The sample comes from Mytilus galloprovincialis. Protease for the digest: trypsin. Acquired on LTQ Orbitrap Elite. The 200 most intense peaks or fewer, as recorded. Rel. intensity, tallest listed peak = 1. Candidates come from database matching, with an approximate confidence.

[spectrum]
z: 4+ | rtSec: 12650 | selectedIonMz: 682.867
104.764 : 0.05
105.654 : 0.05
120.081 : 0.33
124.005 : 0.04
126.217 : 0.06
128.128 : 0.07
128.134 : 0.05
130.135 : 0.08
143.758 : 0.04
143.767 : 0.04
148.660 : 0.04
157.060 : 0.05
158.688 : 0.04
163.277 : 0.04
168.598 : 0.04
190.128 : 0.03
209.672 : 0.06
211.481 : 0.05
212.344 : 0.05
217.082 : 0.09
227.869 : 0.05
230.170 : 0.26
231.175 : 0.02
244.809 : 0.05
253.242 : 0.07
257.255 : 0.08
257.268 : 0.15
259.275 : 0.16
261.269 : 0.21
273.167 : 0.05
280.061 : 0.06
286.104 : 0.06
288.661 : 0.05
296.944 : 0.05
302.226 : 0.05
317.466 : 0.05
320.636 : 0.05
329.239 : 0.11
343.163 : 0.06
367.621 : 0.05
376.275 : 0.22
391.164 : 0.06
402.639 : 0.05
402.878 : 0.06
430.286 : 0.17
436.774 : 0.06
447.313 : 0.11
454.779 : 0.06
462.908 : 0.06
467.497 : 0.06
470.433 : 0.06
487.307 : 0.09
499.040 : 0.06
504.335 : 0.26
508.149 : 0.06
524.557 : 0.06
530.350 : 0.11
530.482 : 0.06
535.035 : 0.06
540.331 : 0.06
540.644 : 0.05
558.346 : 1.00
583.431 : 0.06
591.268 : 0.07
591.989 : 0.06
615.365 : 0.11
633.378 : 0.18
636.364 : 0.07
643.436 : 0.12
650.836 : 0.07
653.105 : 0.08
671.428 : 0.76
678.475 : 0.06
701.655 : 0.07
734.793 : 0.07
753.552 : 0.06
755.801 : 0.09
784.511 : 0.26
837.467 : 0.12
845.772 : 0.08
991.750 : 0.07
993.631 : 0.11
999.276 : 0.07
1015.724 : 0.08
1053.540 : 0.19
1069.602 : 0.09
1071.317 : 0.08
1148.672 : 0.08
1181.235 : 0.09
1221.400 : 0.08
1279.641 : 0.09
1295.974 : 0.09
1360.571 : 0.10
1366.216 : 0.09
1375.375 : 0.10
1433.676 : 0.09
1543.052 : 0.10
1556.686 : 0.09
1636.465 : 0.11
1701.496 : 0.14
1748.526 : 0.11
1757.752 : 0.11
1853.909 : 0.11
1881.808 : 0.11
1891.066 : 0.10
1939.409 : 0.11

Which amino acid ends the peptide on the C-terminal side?
Lysine (K)

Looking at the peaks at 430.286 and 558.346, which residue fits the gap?
Gap of 128.060 observed, consistent with residue mass 128.059 for glutamine (Q).

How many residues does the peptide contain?
20 residues long.

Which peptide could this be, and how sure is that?
  (tmt)-VTQIISDTFDQVVSEGFEQK(tmt)	very high

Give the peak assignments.
120.081 -> F immonium, 128.128 -> tag reporter, 128.134 -> tag reporter, 130.135 -> tag reporter, 230.170 -> intact tag, 231.175 -> intact tag isotope, 329.239 -> b1, 343.163 -> internal DQV, 376.275 -> y1, 391.164 -> internal FDQ, 430.286 -> b2, 487.307 -> y2-NH3, 504.335 -> y2, 530.350 -> a3, 540.331 -> b3-H2O, 558.346 -> b3, 615.365 -> y3-H2O, 633.378 -> y3, 643.436 -> a4, 671.428 -> b4, 784.511 -> b5, 837.467 -> y5, 1053.540 -> y7, 1069.602 -> b8-H2O